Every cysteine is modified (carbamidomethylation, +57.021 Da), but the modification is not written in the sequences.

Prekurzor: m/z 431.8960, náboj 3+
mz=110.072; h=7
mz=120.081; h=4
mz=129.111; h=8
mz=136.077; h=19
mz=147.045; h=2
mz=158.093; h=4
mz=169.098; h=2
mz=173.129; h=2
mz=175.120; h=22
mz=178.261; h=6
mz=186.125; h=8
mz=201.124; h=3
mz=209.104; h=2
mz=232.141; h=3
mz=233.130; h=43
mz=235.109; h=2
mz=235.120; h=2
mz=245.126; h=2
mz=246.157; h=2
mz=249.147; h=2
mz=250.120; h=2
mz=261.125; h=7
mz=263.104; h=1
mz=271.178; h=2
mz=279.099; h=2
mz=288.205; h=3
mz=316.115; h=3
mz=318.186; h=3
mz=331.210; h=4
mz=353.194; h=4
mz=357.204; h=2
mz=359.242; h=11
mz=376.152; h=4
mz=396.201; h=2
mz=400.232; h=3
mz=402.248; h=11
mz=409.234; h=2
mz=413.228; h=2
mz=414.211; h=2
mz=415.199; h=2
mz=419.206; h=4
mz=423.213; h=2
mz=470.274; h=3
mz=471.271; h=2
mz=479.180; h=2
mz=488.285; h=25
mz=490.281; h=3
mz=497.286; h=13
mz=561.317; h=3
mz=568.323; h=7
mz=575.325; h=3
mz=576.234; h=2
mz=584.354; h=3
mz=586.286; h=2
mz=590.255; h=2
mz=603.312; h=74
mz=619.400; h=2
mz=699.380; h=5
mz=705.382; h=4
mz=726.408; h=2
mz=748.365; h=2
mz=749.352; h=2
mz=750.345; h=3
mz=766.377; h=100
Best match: NVDFIHAPPQR
Posterior probability: 99%
Monoisotopic mass: 1292.6626 Da
Precursor error: +2.8 ppm
Explained intensity: 16%
Cleavages seen: 5 of 10
Protein match: Probable oligopeptide ABC transporter, permease protein (RHE_PE00039, Q2K034)
Protein positions: 83-93
Protein's organism: Rhizobium etli
Observed mass: 1292.666 Da
Peaks accounted for:
mz=110.072; h=7; annotation=immonium H
mz=120.081; h=4; annotation=immonium F
mz=129.111; h=8; annotation=none
mz=136.077; h=19; annotation=none
mz=147.045; h=2; annotation=none
mz=158.093; h=4; annotation=y1-NH3
mz=169.098; h=2; annotation=none
mz=173.129; h=2; annotation=none
mz=175.120; h=22; annotation=y1
mz=178.261; h=6; annotation=none
mz=186.125; h=8; annotation=a2
mz=201.124; h=3; annotation=none
mz=209.104; h=2; annotation=none
mz=232.141; h=3; annotation=none
mz=233.130; h=43; annotation=none
mz=235.109; h=2; annotation=none
mz=235.120; h=2; annotation=none
mz=245.126; h=2; annotation=none
mz=246.157; h=2; annotation=none
mz=249.147; h=2; annotation=y4^2
mz=250.120; h=2; annotation=none
mz=261.125; h=7; annotation=none
mz=263.104; h=1; annotation=none
mz=271.178; h=2; annotation=none
mz=279.099; h=2; annotation=none
mz=288.205; h=3; annotation=none
mz=316.115; h=3; annotation=none
mz=318.186; h=3; annotation=none
mz=331.210; h=4; annotation=none
mz=353.194; h=4; annotation=y6^2
mz=357.204; h=2; annotation=none
mz=359.242; h=11; annotation=none
mz=376.152; h=4; annotation=none
mz=396.201; h=2; annotation=none
mz=400.232; h=3; annotation=y3
mz=402.248; h=11; annotation=none
mz=409.234; h=2; annotation=none
mz=413.228; h=2; annotation=none
mz=414.211; h=2; annotation=none
mz=415.199; h=2; annotation=none
mz=419.206; h=4; annotation=none
mz=423.213; h=2; annotation=none
mz=470.274; h=3; annotation=none
mz=471.271; h=2; annotation=none
mz=479.180; h=2; annotation=none
mz=488.285; h=25; annotation=none
mz=490.281; h=3; annotation=none
mz=497.286; h=13; annotation=y4
mz=561.317; h=3; annotation=none
mz=568.323; h=7; annotation=y5
mz=575.325; h=3; annotation=none
mz=576.234; h=2; annotation=none
mz=584.354; h=3; annotation=none
mz=586.286; h=2; annotation=none
mz=590.255; h=2; annotation=none
mz=603.312; h=74; annotation=none
mz=619.400; h=2; annotation=none
mz=699.380; h=5; annotation=none
mz=705.382; h=4; annotation=y6
mz=726.408; h=2; annotation=none
mz=748.365; h=2; annotation=none
mz=749.352; h=2; annotation=none
mz=750.345; h=3; annotation=none
mz=766.377; h=100; annotation=none

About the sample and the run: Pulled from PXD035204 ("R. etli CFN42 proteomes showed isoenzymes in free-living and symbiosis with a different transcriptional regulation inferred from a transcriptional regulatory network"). Organism of origin: Rhizobium etli CFN 42. Sample details: strain: CFN42; material: bacteroids from root nodules; setting: symbiosis with Phaseolus vulgaris; time: 18 days post-inoculation. Digestion was done with trypsin. These are HCD spectra acquired on LTQ.